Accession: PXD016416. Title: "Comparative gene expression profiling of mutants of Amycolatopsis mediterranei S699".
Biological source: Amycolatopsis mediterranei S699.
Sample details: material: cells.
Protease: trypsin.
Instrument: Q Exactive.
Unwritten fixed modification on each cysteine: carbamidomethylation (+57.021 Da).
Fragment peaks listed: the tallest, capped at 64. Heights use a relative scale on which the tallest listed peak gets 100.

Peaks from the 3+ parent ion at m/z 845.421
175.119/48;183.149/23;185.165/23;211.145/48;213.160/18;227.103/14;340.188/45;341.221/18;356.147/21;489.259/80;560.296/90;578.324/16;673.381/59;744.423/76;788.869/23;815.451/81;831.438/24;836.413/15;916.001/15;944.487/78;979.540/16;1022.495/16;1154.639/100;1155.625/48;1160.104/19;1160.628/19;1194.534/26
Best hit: LVQGEAGTETSYGSPLEAALAWQR
How sure: fairly high, 90%
Modified residues: none
Molecular formula: C111H172N30O38
Monoisotopic mass: 2533.2449 Da
Share of listed intensity explained: 74%
Cleavages seen: 10 of 23
Species: Amycolatopsis mediterranei
Peak annotations:
- y10, 1154.639
- y4, 560.296
- y7, 815.451
- y3, 489.259
- y8, 944.487
- y6, 744.423
- y5, 673.381
- PL internal, 211.145
- y1, 175.119
- PLE internal, 340.188
- PL-CO internal, 183.149
- a2, 185.165
- b2, 213.160
- b3, 341.221